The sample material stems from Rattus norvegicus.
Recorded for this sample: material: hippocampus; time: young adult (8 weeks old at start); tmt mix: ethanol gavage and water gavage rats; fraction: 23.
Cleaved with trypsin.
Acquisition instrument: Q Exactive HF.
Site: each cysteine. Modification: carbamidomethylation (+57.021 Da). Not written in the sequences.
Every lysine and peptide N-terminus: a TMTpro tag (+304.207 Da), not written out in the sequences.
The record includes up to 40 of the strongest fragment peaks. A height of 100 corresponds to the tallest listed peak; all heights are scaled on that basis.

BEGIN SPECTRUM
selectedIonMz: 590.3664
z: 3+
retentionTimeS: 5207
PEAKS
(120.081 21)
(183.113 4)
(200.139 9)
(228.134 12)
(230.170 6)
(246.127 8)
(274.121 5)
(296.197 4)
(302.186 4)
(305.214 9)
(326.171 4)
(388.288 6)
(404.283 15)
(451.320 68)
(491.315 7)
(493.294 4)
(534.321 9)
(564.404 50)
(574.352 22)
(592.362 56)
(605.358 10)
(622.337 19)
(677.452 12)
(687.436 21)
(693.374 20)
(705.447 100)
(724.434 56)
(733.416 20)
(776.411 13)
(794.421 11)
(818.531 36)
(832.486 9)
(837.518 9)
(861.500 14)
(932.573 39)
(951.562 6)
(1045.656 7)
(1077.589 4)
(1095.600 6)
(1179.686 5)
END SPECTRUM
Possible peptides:
1. VSTIINICLK | 0.99
Formula: C67[13C]14H143N15[15N]4O21S | Calculated mass: 1768.0778 Da | Precursor mass error: -0.2 ppm | Share of listed intensity explained: 74% | Bonds covered: 9 of 9 | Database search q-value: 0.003 | Source protein: Cullin-associated NEDD8-dissociated protein 1 (Cand1, P97536) | Protein positions: 294-303 | Organism: Rattus norvegicus | Precursor neutral mass: 1768.077 Da | Peptide ends: one end was not made by the enzyme
Peak labels: 451.320 [y1], 564.404 [y2], 724.434 [y3], 837.518 [y4], 951.562 [y5], 404.283 [b1], 491.315 [b2], 592.362 [b3], 705.447 [b4], 818.531 [b5], 932.573 [b6], 1045.656 [b7], 574.352 [b3-H2O], 687.436 [b4-H2O], 677.452 [a4], 200.139 [internal IN-CO], 228.134 [internal IN], 246.127 [internal IC-CO], 274.121 [internal IC], 305.214 [cleaved tag]